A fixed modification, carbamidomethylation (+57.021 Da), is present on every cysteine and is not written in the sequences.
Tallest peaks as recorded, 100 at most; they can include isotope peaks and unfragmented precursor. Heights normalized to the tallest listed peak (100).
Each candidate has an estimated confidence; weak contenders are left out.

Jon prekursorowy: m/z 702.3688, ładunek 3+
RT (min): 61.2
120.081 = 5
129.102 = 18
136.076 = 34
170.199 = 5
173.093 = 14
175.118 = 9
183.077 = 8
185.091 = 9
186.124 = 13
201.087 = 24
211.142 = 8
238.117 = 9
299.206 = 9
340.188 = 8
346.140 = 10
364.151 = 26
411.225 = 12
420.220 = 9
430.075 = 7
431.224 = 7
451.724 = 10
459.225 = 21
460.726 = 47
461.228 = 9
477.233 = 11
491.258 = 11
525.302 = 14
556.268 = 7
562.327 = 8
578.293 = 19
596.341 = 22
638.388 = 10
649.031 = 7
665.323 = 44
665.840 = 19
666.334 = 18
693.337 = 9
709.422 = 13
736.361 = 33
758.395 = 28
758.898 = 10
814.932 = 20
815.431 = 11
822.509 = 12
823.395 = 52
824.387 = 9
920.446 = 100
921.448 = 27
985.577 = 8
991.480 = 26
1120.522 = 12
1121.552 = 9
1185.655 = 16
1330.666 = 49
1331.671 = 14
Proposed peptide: EAYLLGKPLEAPSASSASASR, firm
Formula: C91H149N25O32
Calculated mass: 2104.0800 Da
Neutral mass: 2104.085 Da
Annotated peaks: [(136.076, "imm Y"), (173.093, "a2"), (175.118, "y1"), (183.077, "b2-H2O"), (185.091, "internal-PS"), (186.124, "internal-GK"), (201.087, "b2"), (211.142, "internal-PL"), (299.206, "internal-LGK"), (340.188, "internal-PLE"), (346.140, "b3-H2O"), (364.151, "b3"), (411.225, "internal-PLEA"), (420.220, "y4"), (451.724, "y10-H2O++"), (459.225, "b4-H2O"), (460.726, "y10++"), (461.228, "y10++ isotope"), (477.233, "b4"), (491.258, "y5"), (578.293, "y6"), (665.323, "y7"), (665.840, "y14++"), (736.361, "y8"), (758.395, "y16++"), (758.898, "y16++ isotope"), (814.932, "y17++"), (815.431, "y17++ isotope"), (823.395, "y9"), (920.446, "y10"), (921.448, "y10 isotope"), (985.577, "b9"), (991.480, "y11"), (1120.522, "y12"), (1185.655, "b11"), (1330.666, "y14"), (1331.671, "y14 isotope")]

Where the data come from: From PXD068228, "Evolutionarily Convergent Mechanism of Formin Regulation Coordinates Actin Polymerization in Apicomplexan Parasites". Sampled organism(s): Toxoplasma gondii ME49. The sample: strain: ME49; extract: in-gel tryptic digest. Digestion enzyme: trypsin. Mass spectrometer: Orbitrap Eclipse.